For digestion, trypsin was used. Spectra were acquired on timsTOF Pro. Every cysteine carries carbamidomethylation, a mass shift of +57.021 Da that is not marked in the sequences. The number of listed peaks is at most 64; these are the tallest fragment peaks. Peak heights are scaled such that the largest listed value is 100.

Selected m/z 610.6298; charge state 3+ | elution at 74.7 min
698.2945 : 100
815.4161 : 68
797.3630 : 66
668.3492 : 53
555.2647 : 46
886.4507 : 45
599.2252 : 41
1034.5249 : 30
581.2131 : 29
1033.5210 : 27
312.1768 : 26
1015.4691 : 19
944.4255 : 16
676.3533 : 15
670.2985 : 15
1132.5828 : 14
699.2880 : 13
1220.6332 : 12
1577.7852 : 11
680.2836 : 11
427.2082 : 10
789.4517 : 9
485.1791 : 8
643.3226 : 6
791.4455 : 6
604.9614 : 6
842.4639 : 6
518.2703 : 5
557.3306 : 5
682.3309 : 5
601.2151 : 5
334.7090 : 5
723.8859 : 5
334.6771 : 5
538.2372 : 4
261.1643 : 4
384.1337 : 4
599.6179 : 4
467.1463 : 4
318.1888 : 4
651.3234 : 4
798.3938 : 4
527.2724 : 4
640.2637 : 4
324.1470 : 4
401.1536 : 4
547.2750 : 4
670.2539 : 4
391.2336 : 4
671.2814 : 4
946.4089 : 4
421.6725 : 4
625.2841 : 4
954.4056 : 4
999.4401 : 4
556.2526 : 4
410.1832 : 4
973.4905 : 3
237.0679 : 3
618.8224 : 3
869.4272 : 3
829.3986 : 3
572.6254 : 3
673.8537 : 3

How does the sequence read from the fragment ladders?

Charge 3+ and m/z 610.6298 put the neutral mass of the precursor at 1828.868 Da.

y ladder, read from the C-terminal end, beginning with water plus a proton (19.018):
y2 312.1768: +293.1590 = a gap that may be H + R (this step gives no order)
y3 427.2082: +115.0314 = D
y4 555.2647: +128.0565 = Q
y5 668.3492: +113.0845 = L/I
y6 815.4161: +147.0669 = F
y7 886.4507: +71.0346 = A
y8 1033.5210: +147.0703 = F
y9 1132.5828: +99.0618 = V
y ion 1577.7852: +445.2024 = an open gap
Gap from the last y ion to MH+: 252.09 = a gap that may be D + H (this step gives no order)

b series, read from the N-terminus, beginning at a proton (1.007):
b ion 384.1337: +383.1264 = an open gap
b ion 485.1791: +101.0454 = T
b ion 599.2252: +114.0461 = N
b ion 698.2945: +99.0693 = V
b ion 797.3630: +99.0685 = V
b ion 944.4255: +147.0625 = F
b ion 1015.4691: +71.0436 = A

Given the precursor mass, the b ion at 384.1337 and the y ion at 1577.7852 break bonds that are 131.04 apart: M

Together the steps give <252.09>MTNVVFAFLQD<293.1590>, with each open stretch written as its mass. Any L could be I.

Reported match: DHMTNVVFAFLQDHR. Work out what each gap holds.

The gap of 252.09 is DH, calculated 252.086.
The gap of 293.1590 is HR, calculated 293.160.
The peptide's calculated mass is 1828.868 Da.

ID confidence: secure, 99%
Marked peaks:
y2	312.1768
y3	427.2082
y4	555.2647
y5	668.3492
y5++	334.6771
y6	815.4161
y7	886.4507
y8	1033.5210
y9	1132.5828
y12++	723.8859
y13	1577.7852
b3	384.1337
b4	485.1791
b5	599.2252
b6	698.2945
b7	797.3630
b8	944.4255
b9	1015.4691
y3-NH3	410.1832
y4-NH3	538.2372
y5-NH3	651.3234
y6-NH3	798.3938
y7-NH3	869.4272
b5-H2O	581.2131
b6-H2O	680.2836
a6	670.2985
prec-NH3+++	604.9614
y8 isotope	1034.5249